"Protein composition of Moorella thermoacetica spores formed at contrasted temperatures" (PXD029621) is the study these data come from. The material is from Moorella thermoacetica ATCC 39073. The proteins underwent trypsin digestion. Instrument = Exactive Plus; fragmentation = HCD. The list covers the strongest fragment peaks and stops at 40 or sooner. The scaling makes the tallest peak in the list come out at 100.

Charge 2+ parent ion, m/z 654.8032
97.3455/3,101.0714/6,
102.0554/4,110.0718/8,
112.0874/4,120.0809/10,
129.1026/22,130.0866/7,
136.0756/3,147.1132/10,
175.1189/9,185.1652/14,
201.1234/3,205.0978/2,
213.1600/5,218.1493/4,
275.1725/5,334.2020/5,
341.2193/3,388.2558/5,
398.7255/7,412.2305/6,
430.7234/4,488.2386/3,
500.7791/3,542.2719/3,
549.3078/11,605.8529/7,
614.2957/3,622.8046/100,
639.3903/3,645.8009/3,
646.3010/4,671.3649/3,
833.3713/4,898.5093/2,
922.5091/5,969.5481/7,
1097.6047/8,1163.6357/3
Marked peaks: 102.0554 -> immonium E | 112.0874 -> immonium R-NH3 | 120.0809 -> immonium F | 175.1189 -> y1 | 205.0978 -> b2 | 398.7255 -> y7-CH4SO 2+ | 412.2305 -> y4-CH4SO | 430.7234 -> y7 2+ | 488.2386 -> y8 2+ | 622.8046 -> prec-CH4SO 2+ | 645.8009 -> prec-H2O 2+ | 646.3010 -> prec-NH3 2+ | 833.3713 -> b7
Likeliest peptide: FGEDEVRPM[Oxidation]GR (90%)
Elemental formula: C54H85N17O19S; Precursor error: -0.8 ppm; Cleavages seen: 5 of 10; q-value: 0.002; Order taken from the database: F1-G2, E5-R7, P8-G10
Another precursor seems to contribute: VIQAARPGEIGAK (2+, m/z 655.38): 147.1132 -> y1 | 213.1600 -> b2 | 218.1493 -> y2 | 275.1725 -> y3 | 341.2193 -> b3 | 388.2558 -> y4 | 639.3903 -> b6 | 898.5093 -> y9 | 922.5091 -> b9 | 969.5481 -> y10 | 1097.6047 -> y11